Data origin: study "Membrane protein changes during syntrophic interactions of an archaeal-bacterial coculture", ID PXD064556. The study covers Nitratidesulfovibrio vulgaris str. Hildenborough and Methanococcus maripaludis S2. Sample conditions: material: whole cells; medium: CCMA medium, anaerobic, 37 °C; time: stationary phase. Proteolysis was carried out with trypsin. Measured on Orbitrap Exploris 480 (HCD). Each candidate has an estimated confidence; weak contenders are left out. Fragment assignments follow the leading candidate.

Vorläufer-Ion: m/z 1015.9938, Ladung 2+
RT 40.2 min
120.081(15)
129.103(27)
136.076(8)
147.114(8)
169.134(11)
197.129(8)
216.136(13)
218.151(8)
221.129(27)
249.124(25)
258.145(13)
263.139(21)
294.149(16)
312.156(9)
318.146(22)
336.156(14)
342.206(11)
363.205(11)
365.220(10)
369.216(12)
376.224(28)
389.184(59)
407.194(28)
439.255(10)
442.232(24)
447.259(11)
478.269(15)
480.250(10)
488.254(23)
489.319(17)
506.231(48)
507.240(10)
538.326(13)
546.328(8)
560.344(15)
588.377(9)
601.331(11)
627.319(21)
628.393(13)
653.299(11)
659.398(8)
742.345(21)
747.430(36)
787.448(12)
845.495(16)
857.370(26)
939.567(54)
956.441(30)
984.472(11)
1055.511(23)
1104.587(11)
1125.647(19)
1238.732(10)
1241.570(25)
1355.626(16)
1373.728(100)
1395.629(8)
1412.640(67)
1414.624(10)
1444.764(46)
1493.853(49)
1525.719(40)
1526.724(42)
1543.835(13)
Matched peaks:
  120.081 immonium F
  129.103 y(1)-H2O
  147.114 y(1)
  218.151 y(2)
  221.129 a(2)
  249.124 b(2)
  258.145 int(SAV)
  318.146 b(3)-H2O
  336.156 b(3)
  365.220 y(3)
  389.184 b(4)-H2O
  407.194 b(4)
  480.250 y(4)
  488.254 b(5)-H2O
  627.319 y(5)
  742.345 y(6)
  857.370 y(7)
  956.441 y(8)
  1055.511 y(9)
  1241.570 y(11)
  1355.626 y(12)
  1412.640 y(13)
  1525.719 y(14)
  1526.724 y(14) 13C
Proposed peptides:
1) TFSAVLGNGEVVDDFDFAK	0.99
Molecular formula: C92H135N21O31
Theoretical neutral mass: 2029.9633 Da
Precursor mass error: +4.8 ppm
Explained intensity: 44%
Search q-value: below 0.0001
Species: Nitratidesulfovibrio vulgaris
Neutral mass: 2029.973 Da
Order not shown by the fragments: T1-F2, G9-E10
Likely also present: VYLLVAPTASMVGAVQISGR (2+, m/z 1016.57): b(2) 263.139, b(3) 376.224, b(5) 588.377, y(8) 787.448, y(11) 1104.587, y(14) 1373.728, y(15) 1444.764, y(16) 1543.835